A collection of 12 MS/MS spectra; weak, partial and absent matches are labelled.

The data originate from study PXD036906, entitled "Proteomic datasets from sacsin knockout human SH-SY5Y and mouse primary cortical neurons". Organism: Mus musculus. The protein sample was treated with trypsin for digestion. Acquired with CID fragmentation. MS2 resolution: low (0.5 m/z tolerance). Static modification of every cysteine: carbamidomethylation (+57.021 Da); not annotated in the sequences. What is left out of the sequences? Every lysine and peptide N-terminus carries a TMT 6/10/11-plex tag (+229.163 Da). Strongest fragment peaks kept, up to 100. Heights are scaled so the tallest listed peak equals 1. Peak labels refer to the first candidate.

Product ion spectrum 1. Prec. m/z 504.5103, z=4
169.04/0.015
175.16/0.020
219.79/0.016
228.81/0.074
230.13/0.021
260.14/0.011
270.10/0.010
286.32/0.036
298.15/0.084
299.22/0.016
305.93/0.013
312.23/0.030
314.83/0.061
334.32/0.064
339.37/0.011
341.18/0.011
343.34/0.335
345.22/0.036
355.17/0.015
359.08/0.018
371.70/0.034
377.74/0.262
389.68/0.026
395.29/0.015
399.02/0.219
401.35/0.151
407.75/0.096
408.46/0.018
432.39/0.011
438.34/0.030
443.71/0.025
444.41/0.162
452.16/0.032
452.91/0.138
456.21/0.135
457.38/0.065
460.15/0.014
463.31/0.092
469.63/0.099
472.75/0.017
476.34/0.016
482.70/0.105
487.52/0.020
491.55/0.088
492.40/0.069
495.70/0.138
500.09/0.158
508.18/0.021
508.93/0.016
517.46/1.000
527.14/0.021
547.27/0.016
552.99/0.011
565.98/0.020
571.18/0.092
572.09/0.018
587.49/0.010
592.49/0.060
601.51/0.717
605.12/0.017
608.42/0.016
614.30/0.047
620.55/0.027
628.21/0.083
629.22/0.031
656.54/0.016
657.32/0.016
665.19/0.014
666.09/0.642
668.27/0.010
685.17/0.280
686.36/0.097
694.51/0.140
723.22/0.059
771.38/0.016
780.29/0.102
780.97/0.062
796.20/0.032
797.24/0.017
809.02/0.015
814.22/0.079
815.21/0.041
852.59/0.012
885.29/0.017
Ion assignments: {"175.16": "y1", "312.23": "y2", "343.34": "y7++", "407.75": "y8++", "452.91": "b4++", "456.21": "y4", "482.70": "y10-H2O++", "491.55": "y10++", "500.09": "prec-H2O++++", "517.46": "b5++", "571.18": "y5", "572.09": "y5 isotope", "601.51": "b7++", "628.21": "y6", "629.22": "y6 isotope", "666.09": "b8++", "685.17": "y7", "686.36": "y7 isotope", "694.51": "b9++", "780.29": "b11++", "796.20": "y8-H2O", "797.24": "y8-H2O isotope", "814.22": "y8", "815.21": "y8 isotope"}
Suggested sequence: ETSKEPAEGGDGSHR, 0.99
Error: -0.0 ppm
Protein: Synaptic vesicle membrane protein VAT-1 homolog-like (Vat1l, Q80TB8)
Organism: Mus musculus
Residues whose order the peaks leave open: E1-K4, P6-A7, G12-S13

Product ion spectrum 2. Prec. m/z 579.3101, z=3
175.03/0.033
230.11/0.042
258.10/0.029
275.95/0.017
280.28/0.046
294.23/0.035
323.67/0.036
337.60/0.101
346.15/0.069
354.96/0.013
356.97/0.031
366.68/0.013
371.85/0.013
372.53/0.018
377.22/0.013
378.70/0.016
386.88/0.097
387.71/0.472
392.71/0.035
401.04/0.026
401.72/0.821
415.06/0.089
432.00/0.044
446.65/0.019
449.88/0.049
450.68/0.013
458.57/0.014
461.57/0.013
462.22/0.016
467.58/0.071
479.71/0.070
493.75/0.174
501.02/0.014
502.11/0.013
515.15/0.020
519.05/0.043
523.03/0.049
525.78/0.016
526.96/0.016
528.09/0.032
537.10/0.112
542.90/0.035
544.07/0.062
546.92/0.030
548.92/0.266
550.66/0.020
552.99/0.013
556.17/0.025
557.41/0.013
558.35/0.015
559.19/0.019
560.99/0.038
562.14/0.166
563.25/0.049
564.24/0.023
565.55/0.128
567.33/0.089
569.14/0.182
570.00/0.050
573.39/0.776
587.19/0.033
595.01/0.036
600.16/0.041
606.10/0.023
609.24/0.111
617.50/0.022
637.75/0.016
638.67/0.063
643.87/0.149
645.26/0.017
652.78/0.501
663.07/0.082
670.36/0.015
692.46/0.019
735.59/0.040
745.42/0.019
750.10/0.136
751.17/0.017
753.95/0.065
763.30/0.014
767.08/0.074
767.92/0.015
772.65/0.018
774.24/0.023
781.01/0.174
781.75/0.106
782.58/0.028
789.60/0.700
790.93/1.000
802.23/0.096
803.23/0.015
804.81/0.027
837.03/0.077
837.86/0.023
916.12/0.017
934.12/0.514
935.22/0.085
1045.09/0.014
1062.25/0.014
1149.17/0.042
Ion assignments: {"175.03": "y1", "337.60": "b2++", "401.72": "b3++", "415.06": "y3-NH3", "432.00": "y3", "467.58": "y9++", "493.75": "b5++", "519.05": "y4", "537.10": "b6++", "565.55": "b7++", "573.39": "prec-H2O+++", "587.19": "b1", "606.10": "y5", "609.24": "b8++", "643.87": "b9-H2O++", "652.78": "b9++", "663.07": "y6", "750.10": "y7", "751.17": "y7 isotope", "774.24": "a3", "781.01": "b11++", "802.23": "b3", "803.23": "b3 isotope", "837.03": "y8", "837.86": "y8 isotope", "934.12": "y9", "935.22": "y9 isotope", "1149.17": "y11"}
Suggested sequence: KSQPSSGSSPCR, 0.99
Error: -0.2 ppm
Protein: Actin filament-associated protein 1 (Afap1, Q80YS6)
Organism: Mus musculus
Residues whose order the peaks leave open: P10-C11

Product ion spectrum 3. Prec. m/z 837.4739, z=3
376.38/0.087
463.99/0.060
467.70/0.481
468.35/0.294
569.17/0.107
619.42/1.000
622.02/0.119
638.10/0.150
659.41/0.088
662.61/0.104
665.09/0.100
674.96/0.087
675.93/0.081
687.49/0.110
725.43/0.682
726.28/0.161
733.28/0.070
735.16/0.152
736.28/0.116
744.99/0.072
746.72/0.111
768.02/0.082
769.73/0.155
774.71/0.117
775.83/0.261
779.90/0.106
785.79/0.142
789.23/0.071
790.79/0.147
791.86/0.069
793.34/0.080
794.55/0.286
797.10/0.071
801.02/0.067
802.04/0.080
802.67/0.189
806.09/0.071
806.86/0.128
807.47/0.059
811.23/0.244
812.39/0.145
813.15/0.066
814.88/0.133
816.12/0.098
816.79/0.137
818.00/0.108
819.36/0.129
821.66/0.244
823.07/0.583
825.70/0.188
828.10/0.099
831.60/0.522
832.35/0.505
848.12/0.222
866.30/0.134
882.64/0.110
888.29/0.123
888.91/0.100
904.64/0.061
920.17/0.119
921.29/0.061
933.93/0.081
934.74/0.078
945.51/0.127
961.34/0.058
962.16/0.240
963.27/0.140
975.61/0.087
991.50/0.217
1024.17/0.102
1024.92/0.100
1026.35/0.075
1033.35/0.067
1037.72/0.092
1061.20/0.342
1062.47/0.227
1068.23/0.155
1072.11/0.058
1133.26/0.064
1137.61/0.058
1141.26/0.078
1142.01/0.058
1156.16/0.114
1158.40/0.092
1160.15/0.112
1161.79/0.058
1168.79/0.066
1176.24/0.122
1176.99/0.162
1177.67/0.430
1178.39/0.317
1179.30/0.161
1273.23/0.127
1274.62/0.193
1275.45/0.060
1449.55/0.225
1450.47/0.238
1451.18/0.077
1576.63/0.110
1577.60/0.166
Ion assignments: {"463.99": "b2", "467.70": "y4++", "619.42": "y7++", "622.02": "b4", "687.49": "b11++", "725.43": "y9++", "733.28": "y2", "735.16": "b5", "774.71": "y10++", "832.35": "y11++", "848.12": "b6", "888.29": "y12++", "962.16": "b7", "963.27": "b7 isotope", "1024.17": "y15++", "1061.20": "b8", "1068.23": "b16++", "1141.26": "b9-NH3", "1158.40": "b9", "1273.23": "b10", "1449.55": "y9", "1450.47": "y9 isotope", "1576.63": "b13"}
Suggested sequence: FSGTILNVPDTSDNSKK, 0.99
Error: +0.1 ppm
Protein: Serine/threonine-protein kinase MRCK beta (Cdc42bpb, Q7TT50)
Organism: Mus musculus
Residues whose order the peaks leave open: F1-S2, G3-T4, S12-D13, N14-S15

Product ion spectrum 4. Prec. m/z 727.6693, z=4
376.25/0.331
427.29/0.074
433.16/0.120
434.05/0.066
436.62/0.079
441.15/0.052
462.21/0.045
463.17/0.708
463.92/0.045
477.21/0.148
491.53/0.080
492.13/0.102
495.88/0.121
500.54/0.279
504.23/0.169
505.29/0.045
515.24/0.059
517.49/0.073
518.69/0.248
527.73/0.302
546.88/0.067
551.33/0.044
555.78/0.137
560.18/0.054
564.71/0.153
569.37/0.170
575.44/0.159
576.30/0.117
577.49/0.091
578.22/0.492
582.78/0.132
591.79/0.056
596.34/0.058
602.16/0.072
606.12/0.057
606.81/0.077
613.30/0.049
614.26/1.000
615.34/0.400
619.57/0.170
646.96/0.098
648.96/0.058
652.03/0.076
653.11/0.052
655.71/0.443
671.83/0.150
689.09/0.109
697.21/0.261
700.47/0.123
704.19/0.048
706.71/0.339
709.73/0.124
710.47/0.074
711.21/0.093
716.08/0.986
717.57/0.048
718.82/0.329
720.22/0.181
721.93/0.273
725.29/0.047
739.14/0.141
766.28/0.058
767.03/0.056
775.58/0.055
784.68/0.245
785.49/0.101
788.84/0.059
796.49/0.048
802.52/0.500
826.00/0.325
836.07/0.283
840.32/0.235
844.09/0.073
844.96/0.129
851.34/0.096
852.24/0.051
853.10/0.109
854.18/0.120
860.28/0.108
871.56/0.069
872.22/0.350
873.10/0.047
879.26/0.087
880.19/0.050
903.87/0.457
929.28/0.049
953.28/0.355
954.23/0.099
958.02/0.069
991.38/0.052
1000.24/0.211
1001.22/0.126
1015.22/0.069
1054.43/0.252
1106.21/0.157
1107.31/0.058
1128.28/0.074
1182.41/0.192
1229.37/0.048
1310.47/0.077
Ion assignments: {"376.25": "y1", "433.16": "y2", "504.23": "y3", "505.29": "y3 isotope", "575.44": "y4", "836.07": "y16++"}
Suggested sequence: LEGPLPASGVSPGAIVTVTATGQAAGK, 0.55 / GQAAM(ox)EHGLPTVREKPRAAGK, 0.35
More than one sequence is compatible with the scan.

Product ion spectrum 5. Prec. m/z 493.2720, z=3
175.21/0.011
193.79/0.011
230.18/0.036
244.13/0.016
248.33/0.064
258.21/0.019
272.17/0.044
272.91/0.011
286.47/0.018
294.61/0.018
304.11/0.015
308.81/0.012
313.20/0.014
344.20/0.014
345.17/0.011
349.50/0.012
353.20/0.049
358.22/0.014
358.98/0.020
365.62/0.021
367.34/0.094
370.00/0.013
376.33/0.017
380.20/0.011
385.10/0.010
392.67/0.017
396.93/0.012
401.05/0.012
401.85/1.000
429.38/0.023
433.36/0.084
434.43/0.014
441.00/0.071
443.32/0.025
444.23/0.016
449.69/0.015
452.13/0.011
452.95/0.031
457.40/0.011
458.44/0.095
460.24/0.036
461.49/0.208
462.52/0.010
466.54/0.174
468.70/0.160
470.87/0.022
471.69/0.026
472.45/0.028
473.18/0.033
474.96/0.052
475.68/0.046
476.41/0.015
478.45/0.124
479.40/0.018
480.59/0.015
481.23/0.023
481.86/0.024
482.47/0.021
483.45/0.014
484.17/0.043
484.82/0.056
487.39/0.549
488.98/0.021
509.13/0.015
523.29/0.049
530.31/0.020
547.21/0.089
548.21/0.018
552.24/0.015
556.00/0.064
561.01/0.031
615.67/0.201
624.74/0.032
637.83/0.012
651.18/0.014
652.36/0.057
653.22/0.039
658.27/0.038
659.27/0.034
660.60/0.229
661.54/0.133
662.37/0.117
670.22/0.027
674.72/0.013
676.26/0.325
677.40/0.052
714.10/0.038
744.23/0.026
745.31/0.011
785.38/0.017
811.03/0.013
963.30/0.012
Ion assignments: {"401.85": "b5++", "433.36": "y2", "434.43": "y2 isotope", "466.54": "b6++", "487.39": "prec-H2O+++", "523.29": "b7++", "547.21": "y3", "548.21": "y3 isotope", "676.26": "y4", "677.40": "y4 isotope"}
Suggested sequence: RETADENGK, 0.99
Error: +0.2 ppm
Protein: Lysine-specific demethylase 9 (Rsbn1, Q80T69)
Organism: Mus musculus
Residues whose order the peaks leave open: R1-D5, G8-K9

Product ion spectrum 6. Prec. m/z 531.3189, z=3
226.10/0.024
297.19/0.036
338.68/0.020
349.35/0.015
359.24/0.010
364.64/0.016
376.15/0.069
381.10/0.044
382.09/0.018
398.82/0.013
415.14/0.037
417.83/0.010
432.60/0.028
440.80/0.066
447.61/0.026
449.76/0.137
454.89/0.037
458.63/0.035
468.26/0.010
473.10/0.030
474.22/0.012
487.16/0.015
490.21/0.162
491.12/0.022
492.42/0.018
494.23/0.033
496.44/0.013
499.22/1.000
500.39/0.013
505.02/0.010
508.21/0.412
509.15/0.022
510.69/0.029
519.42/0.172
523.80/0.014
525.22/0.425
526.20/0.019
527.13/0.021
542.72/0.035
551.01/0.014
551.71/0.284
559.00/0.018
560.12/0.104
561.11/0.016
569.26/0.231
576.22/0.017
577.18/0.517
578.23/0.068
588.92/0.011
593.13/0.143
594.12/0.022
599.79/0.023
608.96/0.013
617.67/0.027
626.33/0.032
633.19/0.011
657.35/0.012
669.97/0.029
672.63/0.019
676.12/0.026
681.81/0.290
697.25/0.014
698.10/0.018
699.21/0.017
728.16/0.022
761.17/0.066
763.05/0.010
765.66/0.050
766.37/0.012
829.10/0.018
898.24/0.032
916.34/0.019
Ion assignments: {"376.15": "y1", "415.14": "b6++", "432.60": "y6++", "449.76": "b7-H2O++", "458.63": "b7++", "490.21": "y2", "491.12": "y2 isotope", "499.22": "b8-H2O++", "508.21": "b8++", "525.22": "prec-H2O+++", "551.71": "b9++", "560.12": "y3-NH3", "561.11": "y3-NH3 isotope", "577.18": "y3", "578.23": "y3 isotope"}
Suggested sequence: LTNVATSVSNK, 0.99
Error: +0.1 ppm
Protein: Vesicular inhibitory amino acid transporter (Slc32a1, O35633)
Organism: Mus musculus
Residues whose order the peaks leave open: L1-A5

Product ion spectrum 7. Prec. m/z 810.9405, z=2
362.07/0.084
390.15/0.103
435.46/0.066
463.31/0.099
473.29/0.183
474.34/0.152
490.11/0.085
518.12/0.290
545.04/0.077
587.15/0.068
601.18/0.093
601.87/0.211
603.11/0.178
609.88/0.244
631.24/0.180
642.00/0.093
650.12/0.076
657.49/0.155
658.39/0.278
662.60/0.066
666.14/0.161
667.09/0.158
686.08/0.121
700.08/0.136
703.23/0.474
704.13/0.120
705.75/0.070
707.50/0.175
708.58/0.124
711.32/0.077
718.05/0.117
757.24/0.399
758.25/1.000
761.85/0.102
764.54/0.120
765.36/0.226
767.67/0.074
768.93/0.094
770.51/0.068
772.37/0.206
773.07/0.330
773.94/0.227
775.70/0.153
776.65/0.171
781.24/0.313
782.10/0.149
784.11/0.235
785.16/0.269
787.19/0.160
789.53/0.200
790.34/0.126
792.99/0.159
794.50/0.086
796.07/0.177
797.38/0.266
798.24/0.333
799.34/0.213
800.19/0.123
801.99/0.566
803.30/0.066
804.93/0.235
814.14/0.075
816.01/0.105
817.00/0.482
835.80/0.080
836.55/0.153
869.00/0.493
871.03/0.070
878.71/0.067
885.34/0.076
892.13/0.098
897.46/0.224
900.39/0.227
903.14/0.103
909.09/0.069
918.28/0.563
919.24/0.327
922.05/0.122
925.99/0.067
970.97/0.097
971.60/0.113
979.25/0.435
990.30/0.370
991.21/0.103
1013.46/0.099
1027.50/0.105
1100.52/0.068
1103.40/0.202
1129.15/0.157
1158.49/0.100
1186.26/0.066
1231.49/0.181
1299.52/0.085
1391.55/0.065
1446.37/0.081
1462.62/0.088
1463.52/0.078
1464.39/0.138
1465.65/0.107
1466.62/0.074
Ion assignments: {"362.07": "a1", "390.15": "b1", "490.11": "a2", "518.12": "b2", "631.24": "b3", "703.23": "y6", "704.13": "y6 isotope", "718.05": "b4", "787.19": "b5-H2O", "801.99": "prec-H2O++", "885.34": "y8-H2O", "900.39": "b6-H2O", "918.28": "b6", "919.24": "b6 isotope", "990.30": "y9", "991.21": "y9 isotope", "1103.40": "y10", "1231.49": "y11", "1299.52": "b10"}
Suggested sequence: CQLSSLPGNIFR, 0.99
Error: +0.5 ppm
Protein: Reticulon-4 receptor-like 2 (Rtn4rl2, Q7M6Z0)
Organism: Mus musculus
Residues whose order the peaks leave open: S5-L6, P7-I10, F11-R12

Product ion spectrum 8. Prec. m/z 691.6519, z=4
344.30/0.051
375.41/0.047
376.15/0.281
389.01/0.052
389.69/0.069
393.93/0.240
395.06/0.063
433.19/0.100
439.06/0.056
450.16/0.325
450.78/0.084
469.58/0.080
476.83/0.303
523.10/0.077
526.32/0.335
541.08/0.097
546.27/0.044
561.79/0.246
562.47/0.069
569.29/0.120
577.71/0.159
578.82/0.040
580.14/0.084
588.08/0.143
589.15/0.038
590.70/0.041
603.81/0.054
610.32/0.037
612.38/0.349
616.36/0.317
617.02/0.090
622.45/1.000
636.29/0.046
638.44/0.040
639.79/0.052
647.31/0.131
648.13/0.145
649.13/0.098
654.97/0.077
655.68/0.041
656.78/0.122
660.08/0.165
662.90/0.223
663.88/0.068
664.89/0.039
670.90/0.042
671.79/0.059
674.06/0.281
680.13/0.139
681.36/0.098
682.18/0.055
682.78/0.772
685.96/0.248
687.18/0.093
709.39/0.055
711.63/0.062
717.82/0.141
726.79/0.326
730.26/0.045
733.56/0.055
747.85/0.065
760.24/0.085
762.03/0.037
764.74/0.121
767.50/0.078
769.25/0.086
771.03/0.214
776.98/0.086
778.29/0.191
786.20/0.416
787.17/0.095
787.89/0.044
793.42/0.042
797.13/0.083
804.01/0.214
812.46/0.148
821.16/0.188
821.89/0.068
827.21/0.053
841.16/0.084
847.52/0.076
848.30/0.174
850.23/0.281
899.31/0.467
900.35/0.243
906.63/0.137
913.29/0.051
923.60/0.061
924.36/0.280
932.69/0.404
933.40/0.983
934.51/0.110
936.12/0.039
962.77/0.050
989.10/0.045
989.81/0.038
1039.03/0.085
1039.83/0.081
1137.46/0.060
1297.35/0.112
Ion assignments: {"376.15": "y1", "450.16": "b6++", "476.83": "y6++", "526.32": "y7++", "561.79": "y8++", "588.08": "b3", "589.15": "b3 isotope", "612.38": "y9++", "622.45": "y15+++", "647.31": "b10-H2O++", "660.08": "y16+++", "662.90": "y10++", "726.79": "y11++", "769.25": "b5-NH3", "771.03": "b12++", "786.20": "b5", "787.17": "b5 isotope", "812.46": "b13-H2O++", "821.16": "b13++", "899.31": "b6", "900.35": "b6 isotope", "906.63": "b15++", "933.40": "y15++", "1039.03": "y17++"}
Suggested sequence: MNLVVIPDSLQTTAVPQTLHK, 0.99
Error: +0.5 ppm
Protein: Immunoglobulin superfamily member 3 (Igsf3, Q6ZQA6)
Organism: Mus musculus
Residues whose order the peaks leave open: M1-L3, P7-L10, P16-H20

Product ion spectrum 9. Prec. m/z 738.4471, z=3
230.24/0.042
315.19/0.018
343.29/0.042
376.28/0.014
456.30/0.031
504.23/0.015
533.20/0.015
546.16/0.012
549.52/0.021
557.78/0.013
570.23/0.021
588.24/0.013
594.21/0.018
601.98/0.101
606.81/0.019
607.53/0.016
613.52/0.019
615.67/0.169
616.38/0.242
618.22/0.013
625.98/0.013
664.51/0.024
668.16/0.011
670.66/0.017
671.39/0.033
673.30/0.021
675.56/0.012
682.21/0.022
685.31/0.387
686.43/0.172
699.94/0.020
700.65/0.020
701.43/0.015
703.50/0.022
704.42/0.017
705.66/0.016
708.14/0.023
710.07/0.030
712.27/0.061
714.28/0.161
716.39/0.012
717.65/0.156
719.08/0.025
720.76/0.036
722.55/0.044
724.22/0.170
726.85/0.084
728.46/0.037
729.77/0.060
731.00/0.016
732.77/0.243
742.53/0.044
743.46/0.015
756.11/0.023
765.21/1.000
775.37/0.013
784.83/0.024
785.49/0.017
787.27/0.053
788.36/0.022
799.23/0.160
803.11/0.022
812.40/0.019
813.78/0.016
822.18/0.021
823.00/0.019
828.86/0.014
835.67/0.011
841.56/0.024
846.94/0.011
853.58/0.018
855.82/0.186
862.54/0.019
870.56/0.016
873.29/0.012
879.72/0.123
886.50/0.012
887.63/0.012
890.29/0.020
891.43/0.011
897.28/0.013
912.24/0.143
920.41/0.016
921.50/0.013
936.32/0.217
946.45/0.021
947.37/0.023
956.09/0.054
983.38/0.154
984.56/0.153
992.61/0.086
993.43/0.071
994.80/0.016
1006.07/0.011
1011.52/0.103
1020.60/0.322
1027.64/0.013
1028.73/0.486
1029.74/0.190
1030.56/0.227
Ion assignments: {"343.29": "b1", "456.30": "b2", "570.23": "b3", "664.51": "b8++", "685.31": "b4", "686.43": "b4 isotope", "714.28": "b9++ or y11++", "732.77": "prec-H2O+++", "742.53": "b10++", "765.21": "y12++", "799.23": "b11++", "855.82": "b12++", "879.72": "y14++", "912.24": "b13++", "936.32": "y15++", "983.38": "y9", "1011.52": "b15-H2O++ or b15-NH3++", "1020.60": "b15++"}
Suggested sequence: LLNDTSKPVGLLLSER, 0.99
Error: -0.1 ppm
Protein: BRCA2 and CDKN1A-interacting protein (Bccip, Q9CWI3)
Organism: Mus musculus
Residues whose order the peaks leave open: T5-K7, V9-G10, S14-E15

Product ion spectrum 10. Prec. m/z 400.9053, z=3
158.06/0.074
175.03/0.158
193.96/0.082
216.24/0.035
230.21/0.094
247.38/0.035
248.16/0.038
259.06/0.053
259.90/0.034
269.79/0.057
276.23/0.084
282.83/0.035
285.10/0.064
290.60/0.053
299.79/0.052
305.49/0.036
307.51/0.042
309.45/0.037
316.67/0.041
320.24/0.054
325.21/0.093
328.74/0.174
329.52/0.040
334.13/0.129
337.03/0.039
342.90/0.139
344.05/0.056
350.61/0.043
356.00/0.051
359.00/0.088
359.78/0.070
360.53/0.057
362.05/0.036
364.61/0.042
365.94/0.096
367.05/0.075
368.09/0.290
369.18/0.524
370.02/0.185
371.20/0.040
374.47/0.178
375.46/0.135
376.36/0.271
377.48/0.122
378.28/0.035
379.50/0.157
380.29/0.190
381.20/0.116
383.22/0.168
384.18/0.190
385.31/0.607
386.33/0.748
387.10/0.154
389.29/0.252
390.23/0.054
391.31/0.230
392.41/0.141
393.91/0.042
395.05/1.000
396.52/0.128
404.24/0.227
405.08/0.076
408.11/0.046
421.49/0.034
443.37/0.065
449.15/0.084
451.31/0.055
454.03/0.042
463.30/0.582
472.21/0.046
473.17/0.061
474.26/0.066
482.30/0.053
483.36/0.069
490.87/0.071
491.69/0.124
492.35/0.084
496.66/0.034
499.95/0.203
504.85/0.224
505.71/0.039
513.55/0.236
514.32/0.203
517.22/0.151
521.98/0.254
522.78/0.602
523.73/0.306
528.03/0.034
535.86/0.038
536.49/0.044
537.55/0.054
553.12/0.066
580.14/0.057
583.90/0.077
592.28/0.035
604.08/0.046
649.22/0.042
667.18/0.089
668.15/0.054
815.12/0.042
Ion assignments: {"175.03": "y1", "276.23": "y2", "342.90": "b4++", "386.33": "b1", "395.05": "prec-H2O+++", "404.24": "y3", "405.08": "y3 isotope", "463.30": "b6++", "483.36": "b2", "517.22": "y4"}
Suggested sequence: RPNSIQTR, 0.99
Error: +0.3 ppm
Protein: Protein tyrosine phosphatase domain-containing protein 1 (Ptpdc1, Q6NZK8)
Organism: Mus musculus
Residues whose order the peaks leave open: N3-S4

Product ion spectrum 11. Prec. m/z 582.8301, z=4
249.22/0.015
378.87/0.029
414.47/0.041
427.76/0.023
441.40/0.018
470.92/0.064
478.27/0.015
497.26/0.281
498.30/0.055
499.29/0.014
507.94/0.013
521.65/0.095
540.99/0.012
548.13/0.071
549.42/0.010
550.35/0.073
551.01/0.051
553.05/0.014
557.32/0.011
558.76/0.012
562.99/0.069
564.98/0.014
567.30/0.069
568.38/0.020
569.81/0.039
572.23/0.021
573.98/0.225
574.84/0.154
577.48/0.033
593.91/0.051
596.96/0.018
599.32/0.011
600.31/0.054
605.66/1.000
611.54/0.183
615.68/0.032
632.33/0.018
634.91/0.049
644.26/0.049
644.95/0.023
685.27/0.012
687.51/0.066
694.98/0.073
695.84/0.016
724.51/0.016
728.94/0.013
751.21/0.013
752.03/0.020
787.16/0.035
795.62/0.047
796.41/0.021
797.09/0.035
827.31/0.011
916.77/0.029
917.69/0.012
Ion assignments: {"497.26": "y5", "498.30": "y5 isotope", "521.65": "b10++ or y8++", "550.35": "y9++", "593.91": "y10++", "687.51": "b14++", "694.98": "y12++", "787.16": "y14++", "916.77": "b16++"}
Suggested sequence: AGAQGAAAITTSGSTKPPGAR, 0.99
Error: -2.1 ppm
Protein: NAC-alpha domain-containing protein 1 (Nacad, Q5SWP3)
Organism: Mus musculus
Residues whose order the peaks leave open: A1-A7, A8-I9, G13-S14, T15-K16, P17-R21

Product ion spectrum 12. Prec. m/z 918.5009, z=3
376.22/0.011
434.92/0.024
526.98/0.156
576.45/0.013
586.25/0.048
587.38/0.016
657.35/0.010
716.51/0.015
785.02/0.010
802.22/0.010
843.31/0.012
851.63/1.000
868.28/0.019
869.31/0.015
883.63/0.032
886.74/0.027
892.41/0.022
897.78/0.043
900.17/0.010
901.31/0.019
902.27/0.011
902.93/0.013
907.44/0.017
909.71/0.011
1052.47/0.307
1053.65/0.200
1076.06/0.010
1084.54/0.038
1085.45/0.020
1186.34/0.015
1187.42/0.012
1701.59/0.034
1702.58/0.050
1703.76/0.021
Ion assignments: {"434.92": "y6++", "526.98": "y8++", "586.25": "y3", "587.38": "y3 isotope", "851.63": "b13++", "1052.47": "y8", "1053.65": "y8 isotope", "1701.59": "b13"}
Suggested sequence: TQQSNIWVNMGNVPSPNAPLK, 0.90
Error: +2.6 ppm
Protein: Ubiquitin carboxyl-terminal hydrolase 32 (Usp32, F8VPZ3)
Organism: Mus musculus
Residues whose order the peaks leave open: T1-V13, P14-S15, P16-A18, P19-K21